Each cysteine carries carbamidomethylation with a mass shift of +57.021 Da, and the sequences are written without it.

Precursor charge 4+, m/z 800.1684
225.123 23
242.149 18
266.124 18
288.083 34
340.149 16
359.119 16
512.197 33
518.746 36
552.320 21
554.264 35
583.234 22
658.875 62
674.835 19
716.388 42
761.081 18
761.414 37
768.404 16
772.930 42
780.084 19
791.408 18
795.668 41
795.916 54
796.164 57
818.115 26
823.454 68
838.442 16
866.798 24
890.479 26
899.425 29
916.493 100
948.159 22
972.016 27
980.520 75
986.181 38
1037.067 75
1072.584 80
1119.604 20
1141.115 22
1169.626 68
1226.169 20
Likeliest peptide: QLN[+0.9840]GDAFIGHALQWTLDNVFLSTPNLRR
Reliability: good
Close rivals: n/a
Calculated mass: 3196.6418 Da; Bond coverage: 15 of 27; Species: Homo sapiens; Residues the ladder does not order: Q1-L2, N3-D5, N18-V19, F20-R28
Assigned peaks:
552.320 → y9^2
658.875 → y11^2
716.388 → y12^2
772.930 → y13^2
823.454 → y14^2
916.493 → y15^2
980.520 → y16^2
1037.067 → y17^2
1072.584 → y18^2
1141.115 → y19^2
761.081 → y19^3
1169.626 → y20^2
780.084 → y20^3
1226.169 → y21^2
866.798 → y22^3
890.479 → y23^3
986.181 → y26^3
242.149 → b2
972.016 → y16-17^2
225.123 → b2-17
340.149 → b3-17
512.197 → b5-17
583.234 → b6-17
899.425 → b9-18
518.746 → b10-18^2
554.264 → b11-18^2
674.835 → b13-18^2
795.668 → prec-18^4
795.916 → prec-17^4
266.124 → int. GHA
288.083 → int. N[+0.9840]GD
359.119 → int. N[+0.9840]GDA
761.414 → y19^3 iso1
796.164 → prec-17^4 iso1

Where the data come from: Sample from Homo sapiens. Recorded for this sample: material: lung tissue; clinical group: lung adenocarcinoma tumor; method: nanoLC-MS/MS, Q Exactive Plus, data-dependent, label-free. Digestion enzyme: trypsin. Fragmentation type: HCD.